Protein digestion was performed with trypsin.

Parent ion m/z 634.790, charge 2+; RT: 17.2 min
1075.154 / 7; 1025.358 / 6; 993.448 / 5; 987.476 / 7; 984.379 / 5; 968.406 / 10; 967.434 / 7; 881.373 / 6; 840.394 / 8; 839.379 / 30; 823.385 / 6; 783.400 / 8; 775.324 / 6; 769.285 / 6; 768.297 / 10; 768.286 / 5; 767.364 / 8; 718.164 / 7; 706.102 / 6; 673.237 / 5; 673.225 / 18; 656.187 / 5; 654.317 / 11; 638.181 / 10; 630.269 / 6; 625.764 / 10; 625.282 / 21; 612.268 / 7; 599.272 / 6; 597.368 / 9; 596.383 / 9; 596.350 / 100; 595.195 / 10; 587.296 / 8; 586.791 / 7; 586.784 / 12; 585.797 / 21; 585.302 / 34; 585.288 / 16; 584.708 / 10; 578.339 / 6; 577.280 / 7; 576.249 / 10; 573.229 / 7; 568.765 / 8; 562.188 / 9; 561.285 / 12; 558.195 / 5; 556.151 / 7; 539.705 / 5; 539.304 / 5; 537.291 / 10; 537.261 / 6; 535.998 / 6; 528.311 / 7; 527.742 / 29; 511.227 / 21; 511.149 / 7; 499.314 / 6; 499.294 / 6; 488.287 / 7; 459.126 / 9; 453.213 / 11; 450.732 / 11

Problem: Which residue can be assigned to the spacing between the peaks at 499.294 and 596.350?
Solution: Gap of 97.056 observed, consistent with residue mass 97.053 for proline (P).

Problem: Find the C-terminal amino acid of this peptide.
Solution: Arginine, symbol R.

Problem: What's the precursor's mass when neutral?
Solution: 1267.565 Da, from (m/z − 1.00728) × 2.

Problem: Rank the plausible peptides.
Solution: {"VDSQY[Phospho]PPVQR": "99%"}

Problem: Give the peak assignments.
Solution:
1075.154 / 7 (none); 1025.358 / 6 (none); 993.448 / 5 (none); 987.476 / 7 (none); 984.379 / 5 (none); 968.406 / 10 (none); 967.434 / 7 (y7); 881.373 / 6 (none); 840.394 / 8 (none); 839.379 / 30 (y6); 823.385 / 6 (none); 783.400 / 8 (none); 775.324 / 6 (none); 769.285 / 6 (none); 768.297 / 10 (none); 768.286 / 5 (none); 767.364 / 8 (none); 718.164 / 7 (none); 706.102 / 6 (none); 673.237 / 5 (none); 673.225 / 18 (b5); 656.187 / 5 (b5-NH3); 654.317 / 11 (none); 638.181 / 10 (none); 630.269 / 6 (none); 625.764 / 10 (none); 625.282 / 21 (none); 612.268 / 7 (none); 599.272 / 6 (none); 597.368 / 9 (none); 596.383 / 9 (none); 596.350 / 100 (y5); 595.195 / 10 (none); 587.296 / 8 (none); 586.791 / 7 (none); 586.784 / 12 (none); 585.797 / 21 (p-H3PO4 2+); 585.302 / 34 (none); 585.288 / 16 (none); 584.708 / 10 (none); 578.339 / 6 (none); 577.280 / 7 (none); 576.249 / 10 (y9-H2O 2+); 573.229 / 7 (none); 568.765 / 8 (none); 562.188 / 9 (none); 561.285 / 12 (none); 558.195 / 5 (none); 556.151 / 7 (none); 539.705 / 5 (none); 539.304 / 5 (none); 537.291 / 10 (none); 537.261 / 6 (none); 535.998 / 6 (none); 528.311 / 7 (none); 527.742 / 29 (y8 2+); 511.227 / 21 (none); 511.149 / 7 (none); 499.314 / 6 (none); 499.294 / 6 (y4); 488.287 / 7 (none); 459.126 / 9 (internal SQY[Phospho]); 453.213 / 11 (none); 450.732 / 11 (none)

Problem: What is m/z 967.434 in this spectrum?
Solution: m/z 967.434 is labelled y7, which refers to the last 7 residues (QYPPVQR), charge 1+.

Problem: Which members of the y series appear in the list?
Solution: y4, y5, y6, y7 and y8.

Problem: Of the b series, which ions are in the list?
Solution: b5.